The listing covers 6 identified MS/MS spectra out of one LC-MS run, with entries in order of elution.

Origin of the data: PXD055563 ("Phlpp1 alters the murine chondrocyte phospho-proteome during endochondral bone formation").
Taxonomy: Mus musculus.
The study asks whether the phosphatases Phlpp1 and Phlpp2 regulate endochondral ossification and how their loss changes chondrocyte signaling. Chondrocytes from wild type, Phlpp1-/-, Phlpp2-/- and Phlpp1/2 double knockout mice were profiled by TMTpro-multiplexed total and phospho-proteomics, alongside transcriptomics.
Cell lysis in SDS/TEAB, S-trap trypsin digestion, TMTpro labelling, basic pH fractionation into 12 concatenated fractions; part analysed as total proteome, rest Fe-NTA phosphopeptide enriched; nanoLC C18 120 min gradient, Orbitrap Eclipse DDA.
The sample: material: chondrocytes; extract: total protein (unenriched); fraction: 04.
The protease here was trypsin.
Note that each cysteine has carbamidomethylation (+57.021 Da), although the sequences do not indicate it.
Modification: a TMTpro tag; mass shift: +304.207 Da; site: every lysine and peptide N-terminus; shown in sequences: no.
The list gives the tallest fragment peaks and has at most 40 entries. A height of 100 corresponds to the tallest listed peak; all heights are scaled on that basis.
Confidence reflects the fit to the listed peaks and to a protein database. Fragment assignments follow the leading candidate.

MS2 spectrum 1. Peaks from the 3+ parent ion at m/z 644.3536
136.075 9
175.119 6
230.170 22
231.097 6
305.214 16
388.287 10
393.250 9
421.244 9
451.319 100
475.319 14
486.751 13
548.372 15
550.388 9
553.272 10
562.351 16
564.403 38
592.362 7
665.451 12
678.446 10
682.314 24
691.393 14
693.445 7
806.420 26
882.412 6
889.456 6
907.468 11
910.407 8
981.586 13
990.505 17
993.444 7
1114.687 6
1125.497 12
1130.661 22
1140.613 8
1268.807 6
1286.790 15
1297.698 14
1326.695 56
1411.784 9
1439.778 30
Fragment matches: y1 (451.319) | y2 (564.403) | y3 (665.451) | b2 (475.319) | b3 (562.351) | b4 (691.393) | b5 (806.420) | b6 (907.468) | b6-H2O (889.456) | b7-H2O (990.505) | cleaved tag (305.214)
Putative peptide: GLSEDTTEETLK
How sure: 99%
PTMs: only the fixed ones
Monoisotopic mass: 1930.0392 Da
Precursor error: -0.1 ppm
Bonds covered: 8 of 11
Protein: Nucleolin (Ncl, P09405)
Measured neutral mass: 1930.039 Da
Residues the ladder does not order: G1-L2, T7-E9

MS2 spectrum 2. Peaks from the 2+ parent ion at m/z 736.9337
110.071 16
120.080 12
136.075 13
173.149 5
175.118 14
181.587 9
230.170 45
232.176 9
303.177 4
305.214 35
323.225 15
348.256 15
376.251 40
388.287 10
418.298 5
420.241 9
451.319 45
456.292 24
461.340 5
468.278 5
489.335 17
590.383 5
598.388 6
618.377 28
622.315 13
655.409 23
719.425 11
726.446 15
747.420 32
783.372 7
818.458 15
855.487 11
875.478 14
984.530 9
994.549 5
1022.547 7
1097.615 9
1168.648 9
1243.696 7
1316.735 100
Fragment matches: y1 (451.319) | y2 (598.388) | y3 (655.409) | y4 (726.446) | y5 (855.487) | y6 (984.530) | y7 (1097.615) | b1 (376.251) | b2 (489.335) | b3 (618.377) | b4 (747.420) | b5 (818.458) | b6 (875.478) | b7 (1022.547) | a1 (348.256) | a2 (461.340) | a3 (590.383) | a4 (719.425) | a7 (994.549) | immonium F (120.080) | cleaved tag (305.214)
Putative peptide: ALEEAGFK
How sure: 99%
PTMs: only the fixed ones
Monoisotopic mass: 1471.8532 Da
Precursor error: -0.2 ppm
Bonds covered: 7 of 7
Protein: Calpain-2 catalytic subunit (Capn2, O08529)
Measured neutral mass: 1471.853 Da
Residues the ladder does not order: none

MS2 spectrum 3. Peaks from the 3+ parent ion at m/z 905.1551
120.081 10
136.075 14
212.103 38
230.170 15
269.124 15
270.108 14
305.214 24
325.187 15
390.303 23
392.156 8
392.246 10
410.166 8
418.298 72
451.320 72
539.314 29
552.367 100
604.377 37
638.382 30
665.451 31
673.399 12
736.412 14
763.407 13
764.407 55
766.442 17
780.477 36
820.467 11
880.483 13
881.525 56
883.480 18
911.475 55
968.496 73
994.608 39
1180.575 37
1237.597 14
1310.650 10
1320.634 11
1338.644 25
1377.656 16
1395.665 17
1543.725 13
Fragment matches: y1 (451.320) | y2 (552.367) | y3 (665.451) | y4 (780.477) | y5 (881.525) | y6 (994.608) | b1 (418.298) | b2 (604.377) | b3 (764.407) | b4 (911.475) | b5 (968.496) | b7 (1180.575) | b8 (1237.597) | b9 (1338.644) | b10 (1395.665) | b9-H2O (1320.634) | b10-H2O (1377.656) | a1 (390.303) | a3 (736.412) | a4 (883.480) | a9 (1310.650) | int. PN (212.103) | int. GPN (269.124) | int. GPD (270.108) | int. PNI (325.187) | int. PNILT (539.314) | immonium F (120.081) | cleaved tag (305.214)
Putative peptide: IWCFGPDGTGPNILTDITK
How sure: 99%
PTMs: only the fixed ones
Monoisotopic mass: 2712.4442 Da
Precursor error: -0.3 ppm
Bonds covered: 15 of 18
Protein: Elongation factor 2 (Eef2, P58252)
Measured neutral mass: 2712.443 Da
Residues the ladder does not order: P6-D7, P11-I13

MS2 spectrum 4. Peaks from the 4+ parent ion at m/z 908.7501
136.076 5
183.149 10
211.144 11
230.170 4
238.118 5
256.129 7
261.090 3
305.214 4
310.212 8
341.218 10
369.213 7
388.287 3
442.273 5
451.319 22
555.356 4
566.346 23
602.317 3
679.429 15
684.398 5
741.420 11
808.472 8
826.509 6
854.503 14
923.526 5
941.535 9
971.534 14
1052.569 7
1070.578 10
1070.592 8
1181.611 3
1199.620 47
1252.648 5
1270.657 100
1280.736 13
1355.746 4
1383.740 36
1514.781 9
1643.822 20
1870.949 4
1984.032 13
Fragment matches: y1 (451.319) | y2 (566.346) | y3 (679.429) | y4 (808.472) | y5 (971.534) | y8 (1280.736) | b1 (442.273) | b2 (555.356) | b3 (684.398) | b4 (741.420) | b5 (854.503) | b6 (941.535) | b7 (1070.578) | b8 (1199.620) | b9 (1270.657) | b10 (1383.740) | b11 (1514.781) | b12 (1643.822) | b14 (1870.949) | b15 (1984.032) | b6-H2O (923.526) | b7-H2O (1052.569) | b8-H2O (1181.611) | b9-H2O (1252.648) | a5 (826.509) | a10 (1355.746) | int. LP-CO (183.149) | int. LP (211.144) | int. PTG-H2O (238.118) | int. PTG (256.129) | int. ME (261.090) | int. PIV (310.212) | int. LNL (341.218) | int. LPTG (369.213) | int. PIVYE (602.317) | immonium Y (136.076) | cleaved tag (305.214)
Putative peptide: HLEGLSEEAIMELNLPTGIPIVYELDK
How sure: 99%
PTMs: only the fixed ones
Monoisotopic mass: 3630.9716 Da
Precursor error: -0.1 ppm
Bonds covered: 20 of 26
Protein: Phosphoglycerate mutase 1 (Pgam1, Q9DBJ1)
Measured neutral mass: 3630.971 Da
Residues the ladder does not order: L13-N14, P16-I19, P20-V22

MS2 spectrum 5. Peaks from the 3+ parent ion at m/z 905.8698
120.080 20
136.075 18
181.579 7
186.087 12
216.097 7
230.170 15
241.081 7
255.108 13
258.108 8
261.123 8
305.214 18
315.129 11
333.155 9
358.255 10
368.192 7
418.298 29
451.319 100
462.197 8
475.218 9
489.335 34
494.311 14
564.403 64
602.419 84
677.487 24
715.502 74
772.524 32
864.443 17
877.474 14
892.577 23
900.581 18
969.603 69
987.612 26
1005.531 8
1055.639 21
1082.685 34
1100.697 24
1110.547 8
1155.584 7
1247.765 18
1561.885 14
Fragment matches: y1 (451.319) | y2 (564.403) | y3 (677.487) | y5 (892.577) | y6 (1055.639) | b1 (418.298) | b2 (489.335) | b3 (602.419) | b4 (715.502) | b5 (772.524) | b6 (900.581) | b7 (987.612) | b8 (1100.697) | b9 (1247.765) | b12 (1561.885) | b7-H2O (969.603) | b8-H2O (1082.685) | int. GQ (186.087) | int. QS (216.097) | int. QE (258.108) | int. GQE (315.129) | int. FGQ (333.155) | int. FGQE (462.197) | immonium F (120.080) | immonium Y (136.075) | cleaved tag (305.214)
Putative peptide: LALIGQSLFGQEVYSQLLK
How sure: 99%
PTMs: only the fixed ones
Monoisotopic mass: 2714.5868 Da
Precursor error: +0.3 ppm
Bonds covered: 15 of 18
Protein: Mitochondrial 10-formyltetrahydrofolate dehydrogenase (Aldh1l2, Q8K009)
Measured neutral mass: 2714.588 Da
Residues the ladder does not order: G10-E12, S15-Q16

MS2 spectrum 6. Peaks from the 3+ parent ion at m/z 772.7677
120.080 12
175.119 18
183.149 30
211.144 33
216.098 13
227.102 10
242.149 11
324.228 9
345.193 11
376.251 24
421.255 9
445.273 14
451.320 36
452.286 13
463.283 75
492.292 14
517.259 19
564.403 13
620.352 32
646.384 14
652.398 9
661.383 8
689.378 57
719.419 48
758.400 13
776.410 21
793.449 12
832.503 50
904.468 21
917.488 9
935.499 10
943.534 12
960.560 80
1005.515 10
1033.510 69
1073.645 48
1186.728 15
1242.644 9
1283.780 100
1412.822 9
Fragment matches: y1 (175.119) | y3 (421.255) | y4 (492.292) | y5 (620.352) | y6 (719.419) | y7 (832.503) | y8 (960.560) | y9 (1073.645) | y10 (1186.728) | y11 (1283.780) | y12 (1412.822) | b1 (376.251) | b2 (463.283) | b4 (689.378) | b5 (776.410) | b6 (904.468) | b7 (1033.510) | y8-NH3 (943.534) | b2-H2O (445.273) | b5-H2O (758.400) | a4 (661.383) | a7 (1005.515) | int. PL-CO (183.149) | int. PL (211.144) | int. SQ (216.098) | int. PE (227.102) | int. IQ (242.149) | int. PLI (324.228) | int. PLIQ (452.286) | immonium F (120.080)
Putative peptide: ASPESQEPLIQLVQAFVR
How sure: 99%
PTMs: only the fixed ones
Monoisotopic mass: 2315.2810 Da
Precursor error: +0.1 ppm
Bonds covered: 15 of 17
Protein: Nucleoporin NUP188 (Nup188, Q6ZQH8)
Measured neutral mass: 2315.281 Da
Residues the ladder does not order: P3-E4, F16-V17